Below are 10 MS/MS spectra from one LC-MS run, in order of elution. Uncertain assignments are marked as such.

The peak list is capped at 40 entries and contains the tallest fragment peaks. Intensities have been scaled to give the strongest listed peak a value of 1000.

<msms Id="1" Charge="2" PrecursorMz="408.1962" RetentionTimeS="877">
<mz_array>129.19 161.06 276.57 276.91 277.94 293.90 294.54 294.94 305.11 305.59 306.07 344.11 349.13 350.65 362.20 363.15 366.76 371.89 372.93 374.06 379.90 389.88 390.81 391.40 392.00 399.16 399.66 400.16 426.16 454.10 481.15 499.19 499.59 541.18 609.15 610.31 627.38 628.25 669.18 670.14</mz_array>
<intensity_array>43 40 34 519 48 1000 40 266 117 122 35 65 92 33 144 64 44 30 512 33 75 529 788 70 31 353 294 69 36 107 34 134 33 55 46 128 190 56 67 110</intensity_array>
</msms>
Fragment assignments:
* 362.20 = y3
* 499.19 = y4
* 627.38 = y5
* 454.10 = b4
* 541.18 = b5
* 669.18 = b6
* 344.11 = y3-H2O
* 481.15 = y4-H2O
* 610.31 = y5-NH3
* 305.11 = y5-H2O++
* 161.06 = a2
* 426.16 = a4
* 399.16 = precursor-H2O++
* 628.25 = y5 13C
Peptide: GMQHSQK
Match confidence: very strong
PTMs: none | Elemental formula: C32H54N12O11S | Calculated monoisotopic mass: 814.3756 Da | Matched intensity: 24%

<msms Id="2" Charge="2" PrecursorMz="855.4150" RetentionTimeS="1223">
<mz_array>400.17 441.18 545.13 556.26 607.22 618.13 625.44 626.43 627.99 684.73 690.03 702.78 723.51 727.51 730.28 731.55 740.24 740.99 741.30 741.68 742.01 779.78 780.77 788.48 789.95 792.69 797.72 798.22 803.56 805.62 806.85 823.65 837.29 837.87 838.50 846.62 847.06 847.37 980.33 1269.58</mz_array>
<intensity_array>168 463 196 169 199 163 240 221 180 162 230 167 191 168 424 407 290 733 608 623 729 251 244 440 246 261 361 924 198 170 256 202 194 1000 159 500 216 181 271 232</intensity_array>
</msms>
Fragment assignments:
* 441.18 = y3
* 556.26 = y4
* 980.33 = y8
* 1269.58 = b12
* 702.78 = y12-H2O++
* 730.28 = y6 or b7
* 846.62 = precursor-H2O++
Peptide: ATDKTNVHLSSDHER
Match confidence: strong
PTMs: none | Elemental formula: C69H112N24O27 | Calculated monoisotopic mass: 1708.8129 Da | Matched intensity: 17%

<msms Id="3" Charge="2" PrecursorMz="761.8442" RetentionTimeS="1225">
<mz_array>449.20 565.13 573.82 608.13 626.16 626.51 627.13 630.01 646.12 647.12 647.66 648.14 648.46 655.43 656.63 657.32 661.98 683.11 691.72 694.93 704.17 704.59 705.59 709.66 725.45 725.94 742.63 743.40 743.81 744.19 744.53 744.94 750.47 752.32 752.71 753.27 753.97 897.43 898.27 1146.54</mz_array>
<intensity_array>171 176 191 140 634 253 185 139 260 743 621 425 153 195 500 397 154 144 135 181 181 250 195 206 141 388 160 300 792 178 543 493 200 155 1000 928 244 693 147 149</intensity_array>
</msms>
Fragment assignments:
* 626.16 = y5
* 1146.54 = y10
* 573.82 = y10++
* 655.43 = y11++
* 725.45 = b6
* 897.43 = b8
* 752.71 = precursor-H2O++
* 898.27 = b8 13C
Peptide: GRYPNHGDNYSSR
Match confidence: strong
PTMs: none | Elemental formula: C63H91N23O22 | Calculated monoisotopic mass: 1521.6709 Da | Matched intensity: 24%

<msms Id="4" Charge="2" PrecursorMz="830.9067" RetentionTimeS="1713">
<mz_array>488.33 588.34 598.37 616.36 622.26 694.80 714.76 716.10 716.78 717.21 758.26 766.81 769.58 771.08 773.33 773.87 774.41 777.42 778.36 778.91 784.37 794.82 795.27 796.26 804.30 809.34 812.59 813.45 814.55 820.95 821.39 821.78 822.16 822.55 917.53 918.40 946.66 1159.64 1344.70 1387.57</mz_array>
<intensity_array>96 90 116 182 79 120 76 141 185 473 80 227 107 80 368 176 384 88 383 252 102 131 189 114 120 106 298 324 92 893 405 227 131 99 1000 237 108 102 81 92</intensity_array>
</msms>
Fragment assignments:
* 488.33 = y5
* 917.53 = y9
* 1159.64 = y12
* 1387.57 = y16
* 774.41 = y17++
* 616.36 = b8
* 598.37 = b8-H2O
* 588.34 = a8
* 918.40 = y9 13C
Peptide: LC[+57.0215]GGGGGGKPNFAQAGGR
Match confidence: strong
PTMs: carbamidomethylation on C2 | Elemental formula: C68H109N25O22S | Calculated monoisotopic mass: 1659.7900 Da | Matched intensity: 27%

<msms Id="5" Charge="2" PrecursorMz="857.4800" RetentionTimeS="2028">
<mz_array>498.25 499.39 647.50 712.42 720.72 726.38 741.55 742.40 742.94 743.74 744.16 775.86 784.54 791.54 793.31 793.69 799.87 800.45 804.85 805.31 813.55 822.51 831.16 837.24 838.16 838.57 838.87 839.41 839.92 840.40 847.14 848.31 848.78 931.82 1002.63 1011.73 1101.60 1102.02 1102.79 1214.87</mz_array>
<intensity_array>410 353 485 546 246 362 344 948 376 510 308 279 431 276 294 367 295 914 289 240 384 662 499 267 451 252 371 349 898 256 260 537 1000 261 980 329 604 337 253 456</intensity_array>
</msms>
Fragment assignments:
* 931.82 = y8
* 1002.63 = y9
* 1101.60 = y10
* 1214.87 = y11
* 793.69 = y14++
* 712.42 = b7
* 1011.73 = b10
* 848.78 = precursor-H2O++
Peptide: GAENKLVAEVKNTNVK
Match confidence: strong
PTMs: none | Elemental formula: C73H128N22O25 | Calculated monoisotopic mass: 1712.9421 Da | Matched intensity: 26%

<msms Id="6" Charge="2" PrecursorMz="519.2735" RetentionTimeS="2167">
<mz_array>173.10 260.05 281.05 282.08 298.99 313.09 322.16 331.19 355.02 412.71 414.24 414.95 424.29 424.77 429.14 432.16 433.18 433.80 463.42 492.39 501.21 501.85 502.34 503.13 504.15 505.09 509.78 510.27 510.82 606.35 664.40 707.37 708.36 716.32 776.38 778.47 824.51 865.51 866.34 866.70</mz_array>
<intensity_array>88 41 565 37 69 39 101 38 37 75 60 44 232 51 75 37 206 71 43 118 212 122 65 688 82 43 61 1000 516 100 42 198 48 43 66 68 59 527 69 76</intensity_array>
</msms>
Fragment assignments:
* 322.16 = y2
* 492.39 = y4
* 606.35 = y5
* 707.37 = y6
* 778.47 = y7
* 865.51 = y8
* 433.18 = y8++
* 173.10 = b2
* 260.05 = b3
* 331.19 = b4
* 432.16 = b5
* 716.32 = b8
* 424.29 = y8-H2O++
* 313.09 = b4-H2O
* 414.24 = b5-H2O
* 510.27 = precursor-H2O++
* 708.36 = y6 13C
* 866.34 = y8 13C
Peptide: TASATNGIFR
Match confidence: very strong
PTMs: none | Elemental formula: C44H72N14O15 | Calculated monoisotopic mass: 1036.5302 Da | Matched intensity: 49%

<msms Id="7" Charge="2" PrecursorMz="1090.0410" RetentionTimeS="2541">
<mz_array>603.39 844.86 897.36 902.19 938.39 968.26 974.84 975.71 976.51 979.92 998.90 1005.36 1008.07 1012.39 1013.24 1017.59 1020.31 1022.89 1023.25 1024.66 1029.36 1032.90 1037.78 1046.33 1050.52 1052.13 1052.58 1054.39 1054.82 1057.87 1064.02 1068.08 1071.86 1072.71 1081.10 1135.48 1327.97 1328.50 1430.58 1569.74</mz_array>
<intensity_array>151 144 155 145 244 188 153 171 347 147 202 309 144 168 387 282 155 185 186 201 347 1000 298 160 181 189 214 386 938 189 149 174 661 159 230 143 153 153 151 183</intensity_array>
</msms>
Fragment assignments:
* 1569.74 = y14
* 1430.58 = b13
* 603.39 = y5-NH3
* 1050.52 = b10-NH3
* 897.36 = a8
* 1081.10 = precursor-H2O++
Peptide: TNEKHSEVAASYIETQMIK
Match confidence: weak

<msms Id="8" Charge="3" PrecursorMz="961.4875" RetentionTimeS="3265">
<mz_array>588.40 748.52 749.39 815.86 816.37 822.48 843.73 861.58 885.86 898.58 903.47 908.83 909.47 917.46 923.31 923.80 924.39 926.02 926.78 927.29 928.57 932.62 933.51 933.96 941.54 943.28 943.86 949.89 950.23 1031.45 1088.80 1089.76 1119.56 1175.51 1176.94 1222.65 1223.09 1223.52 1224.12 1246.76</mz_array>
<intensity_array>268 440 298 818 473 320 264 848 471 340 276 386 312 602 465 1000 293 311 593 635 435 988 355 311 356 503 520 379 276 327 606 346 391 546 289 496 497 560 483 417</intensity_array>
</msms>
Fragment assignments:
* 748.52 = y7
* 861.58 = y8
* 932.62 = y9
* 1088.80 = y11
* 588.40 = y12++
* 1246.76 = y13
* 943.28 = y19++
* 926.78 = b17++
* 933.51 = y9 13C
* 1089.76 = y11 13C
Peptide: DYNSDQKFSISTYSASGVALTSTALKK
Match confidence: strong
PTMs: none | Elemental formula: C126H200N32O45 | Calculated monoisotopic mass: 2881.4345 Da | Matched intensity: 29%

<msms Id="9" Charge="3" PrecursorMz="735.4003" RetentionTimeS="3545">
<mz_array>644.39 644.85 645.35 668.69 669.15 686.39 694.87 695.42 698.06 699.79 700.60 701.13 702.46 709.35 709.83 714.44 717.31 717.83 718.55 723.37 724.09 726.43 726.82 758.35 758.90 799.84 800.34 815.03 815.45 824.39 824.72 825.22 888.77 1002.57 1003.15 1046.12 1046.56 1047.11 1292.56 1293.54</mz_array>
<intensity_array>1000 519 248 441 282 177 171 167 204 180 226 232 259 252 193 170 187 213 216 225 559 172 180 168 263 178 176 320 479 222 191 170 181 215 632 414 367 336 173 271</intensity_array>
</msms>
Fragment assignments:
* 644.39 = y11++
* 758.90 = y13++
* 815.45 = y14++
* 888.77 = y15++
* 1002.57 = y17++
* 668.69 = y17+++
* 1046.12 = y18++
Peptide: ISNNFLLDPKDLESKLTEK
Match confidence: strong
PTMs: none | Elemental formula: C98H162N24O33 | Calculated monoisotopic mass: 2203.1736 Da | Matched intensity: 27%

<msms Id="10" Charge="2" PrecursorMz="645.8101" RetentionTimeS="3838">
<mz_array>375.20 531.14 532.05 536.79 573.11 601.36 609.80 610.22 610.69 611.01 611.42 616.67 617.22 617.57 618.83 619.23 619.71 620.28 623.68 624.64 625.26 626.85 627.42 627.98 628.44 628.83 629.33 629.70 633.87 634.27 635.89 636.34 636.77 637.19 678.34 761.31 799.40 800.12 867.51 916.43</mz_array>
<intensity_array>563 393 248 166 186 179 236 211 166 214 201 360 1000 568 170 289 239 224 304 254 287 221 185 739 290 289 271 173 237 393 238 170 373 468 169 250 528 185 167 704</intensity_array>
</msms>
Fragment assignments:
* 375.20 = y3
* 531.14 = y5
* 678.34 = y6
* 916.43 = b8
* 799.40 = b7-H2O
* 637.19 = precursor-H2O++
Peptide: [-17.0265]-QPFEQFGVAER
Match confidence: strong
PTMs: cyclisation to pyroglutamate on the N-terminus | Elemental formula: C59H83N15O18 | Calculated monoisotopic mass: 1289.6041 Da | Matched intensity: 23%

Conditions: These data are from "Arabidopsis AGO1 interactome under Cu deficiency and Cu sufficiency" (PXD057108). The sample was taken from Arabidopsis thaliana. Recorded for this sample: strain: Col-0; material: seedlings; time: 12 days growth; extract: Strep-Tactin affinity purification of TST-AGO1 complexes. Proteins were proteolysed with trypsin. The instrument in this experiment was Orbitrap Fusion; ions were fragmented by CID. Fragments were measured at unit resolution, so match them within 0.5 m/z.